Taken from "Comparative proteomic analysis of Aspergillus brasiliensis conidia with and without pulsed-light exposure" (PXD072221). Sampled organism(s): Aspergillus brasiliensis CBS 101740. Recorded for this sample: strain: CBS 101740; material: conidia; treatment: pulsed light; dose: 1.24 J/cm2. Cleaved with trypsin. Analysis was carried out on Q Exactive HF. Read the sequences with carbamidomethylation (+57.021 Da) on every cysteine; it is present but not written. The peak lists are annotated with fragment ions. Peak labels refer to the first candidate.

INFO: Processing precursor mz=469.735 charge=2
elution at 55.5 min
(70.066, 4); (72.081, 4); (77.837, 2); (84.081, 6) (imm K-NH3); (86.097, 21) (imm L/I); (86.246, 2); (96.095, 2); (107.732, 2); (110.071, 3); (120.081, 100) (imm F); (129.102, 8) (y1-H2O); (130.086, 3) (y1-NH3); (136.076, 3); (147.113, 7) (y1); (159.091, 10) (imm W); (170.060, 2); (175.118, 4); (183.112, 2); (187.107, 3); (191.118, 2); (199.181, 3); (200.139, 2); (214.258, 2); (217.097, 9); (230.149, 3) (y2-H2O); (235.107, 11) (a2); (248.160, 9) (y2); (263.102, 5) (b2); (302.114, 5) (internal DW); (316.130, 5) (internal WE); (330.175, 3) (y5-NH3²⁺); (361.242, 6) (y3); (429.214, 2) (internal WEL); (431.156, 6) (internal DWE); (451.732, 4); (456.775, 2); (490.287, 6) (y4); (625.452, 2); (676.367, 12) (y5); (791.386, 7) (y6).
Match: FDWELTK [0.99]
Elemental formula: C45H63N9O13
Calculated mass: 937.4545 Da
Share of listed intensity explained: 80%
Bond coverage: 6 of 6
From protein: Catalase-peroxidase (katG, A0A1L9UU10)
Residues: 352-358
Taxon: Aspergillus brasiliensis
Precursor neutral mass: 937.455 Da
Residues the ladder does not order: none